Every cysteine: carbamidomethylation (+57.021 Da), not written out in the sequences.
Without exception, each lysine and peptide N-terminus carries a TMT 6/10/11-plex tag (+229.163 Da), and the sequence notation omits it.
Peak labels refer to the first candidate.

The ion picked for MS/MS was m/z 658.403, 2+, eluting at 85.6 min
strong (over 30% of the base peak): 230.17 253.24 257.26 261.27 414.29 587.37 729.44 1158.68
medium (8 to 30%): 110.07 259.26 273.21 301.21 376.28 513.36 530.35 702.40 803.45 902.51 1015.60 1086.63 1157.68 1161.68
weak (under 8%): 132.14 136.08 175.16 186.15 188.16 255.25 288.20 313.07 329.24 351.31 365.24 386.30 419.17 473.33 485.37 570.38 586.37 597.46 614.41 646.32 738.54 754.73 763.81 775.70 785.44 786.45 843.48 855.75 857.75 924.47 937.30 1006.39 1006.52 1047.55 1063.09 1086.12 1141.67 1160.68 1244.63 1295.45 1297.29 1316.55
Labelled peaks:
376.28: y1 +K
530.35: y3 +PG
587.37: y4 +G
702.40: y5 +D
803.45: y6 +T
902.51: y7 +V
1015.60: y8 +L
301.21: b1 +A
414.29: b2 +L
513.36: b3 +V
614.41: b4 +T
729.44: b5 +D
786.45: b6 +G
785.44: y6-H2O
273.21: a1
386.30: a2
485.37: a3
230.17: cleaved tag
Peptide call: ALVTDGPGK
Chance of being right: 75%
Alternatives: ALVTDGGPK 25%

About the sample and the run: The origin of the sample is Mytilus galloprovincialis. Experimental condition: run type: fraction series; material: gills; mixed conditions: control, solvent control (acetone) and TDCPP 10 µg/L at 7 and 28 days; extract: high pH reversed-phase peptide fraction; fraction: fraction 5. Proteins were digested with trypsin. MS instrument: LTQ Orbitrap Elite.